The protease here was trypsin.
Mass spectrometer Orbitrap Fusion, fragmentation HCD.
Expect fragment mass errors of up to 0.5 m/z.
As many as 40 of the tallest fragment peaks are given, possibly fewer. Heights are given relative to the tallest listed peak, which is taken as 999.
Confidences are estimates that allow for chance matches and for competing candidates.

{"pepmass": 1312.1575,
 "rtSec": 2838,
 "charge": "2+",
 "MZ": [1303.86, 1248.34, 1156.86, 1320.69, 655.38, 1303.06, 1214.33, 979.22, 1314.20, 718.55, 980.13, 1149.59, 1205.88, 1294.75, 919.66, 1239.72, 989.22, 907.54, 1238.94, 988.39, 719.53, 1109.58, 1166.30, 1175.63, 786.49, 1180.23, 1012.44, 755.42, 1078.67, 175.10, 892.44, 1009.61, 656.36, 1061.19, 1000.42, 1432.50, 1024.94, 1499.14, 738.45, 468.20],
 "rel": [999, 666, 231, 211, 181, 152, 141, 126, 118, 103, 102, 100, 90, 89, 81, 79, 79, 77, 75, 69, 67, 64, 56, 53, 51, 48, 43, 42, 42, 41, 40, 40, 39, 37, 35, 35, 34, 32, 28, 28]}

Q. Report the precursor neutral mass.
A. The calculation (m/z − 1.00728) × 2 returns 2622.300 Da.

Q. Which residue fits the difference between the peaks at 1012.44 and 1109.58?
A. Difference 97.14, in line with proline (P) (residue mass 97.05).

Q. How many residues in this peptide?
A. Residue count: 23.

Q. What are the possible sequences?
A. VPDRGGRPNEIEPPPPEMPPWQK
Probability: 99%

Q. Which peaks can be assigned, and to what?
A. b4 at 468.20, y5 at 655.38, y5 13C at 656.36, b7 at 738.45, y6 at 786.49, b17++ at 919.66, y8 at 1012.44, y9 at 1109.58, y20++ at 1156.86, y21++ at 1214.33, p-H2O++ at 1303.06, b12 at 1320.69